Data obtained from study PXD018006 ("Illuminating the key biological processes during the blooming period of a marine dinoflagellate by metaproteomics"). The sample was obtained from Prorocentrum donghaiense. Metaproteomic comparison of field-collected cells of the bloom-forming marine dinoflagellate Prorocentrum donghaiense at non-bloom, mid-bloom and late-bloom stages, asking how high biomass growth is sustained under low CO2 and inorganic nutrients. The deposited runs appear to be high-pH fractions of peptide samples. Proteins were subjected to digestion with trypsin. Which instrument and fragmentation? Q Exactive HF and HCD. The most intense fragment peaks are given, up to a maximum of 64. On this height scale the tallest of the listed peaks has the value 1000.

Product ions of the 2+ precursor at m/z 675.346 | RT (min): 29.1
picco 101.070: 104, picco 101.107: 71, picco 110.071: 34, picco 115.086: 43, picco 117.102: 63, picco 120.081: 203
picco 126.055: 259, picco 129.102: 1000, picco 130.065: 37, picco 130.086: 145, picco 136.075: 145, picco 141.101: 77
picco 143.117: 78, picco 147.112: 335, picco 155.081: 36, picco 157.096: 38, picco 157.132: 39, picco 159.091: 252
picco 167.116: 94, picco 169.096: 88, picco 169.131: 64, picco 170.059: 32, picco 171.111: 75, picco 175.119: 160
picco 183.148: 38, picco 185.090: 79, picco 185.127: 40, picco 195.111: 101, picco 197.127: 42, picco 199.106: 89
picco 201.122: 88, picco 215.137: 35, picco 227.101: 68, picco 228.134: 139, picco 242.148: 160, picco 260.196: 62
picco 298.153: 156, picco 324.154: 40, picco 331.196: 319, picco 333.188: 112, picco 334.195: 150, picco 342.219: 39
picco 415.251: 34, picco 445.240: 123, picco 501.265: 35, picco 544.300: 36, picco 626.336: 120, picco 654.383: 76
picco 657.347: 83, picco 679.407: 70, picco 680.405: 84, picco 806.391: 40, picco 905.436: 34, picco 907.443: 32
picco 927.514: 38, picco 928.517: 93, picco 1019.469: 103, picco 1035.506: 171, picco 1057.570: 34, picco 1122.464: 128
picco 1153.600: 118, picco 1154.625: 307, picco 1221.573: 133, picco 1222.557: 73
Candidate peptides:
* KWGATDFVNPSK | 99%
Formula: C62H92N16O18 | Monoisotopic mass: 1348.6776 Da | Intensity explained: 42% | Backbone bonds with an ion: 7 of 11 | Neutral mass: 1348.677 Da | Residues whose order the peaks leave open: G3-A4, T5-F7, P10-S11
Peak identities: y1-H2O at 129.102, y1 at 147.112, y3 at 331.196, Imm-W at 159.091, Imm-F at 120.081, y10 at 1035.506, b2-NH3 at 298.153, y1-NH3 at 130.086, y11 at 1221.573, y4 at 445.240, a1 at 101.107, b7 at 806.391, y5 at 544.300, b8 at 905.436, y8 at 907.443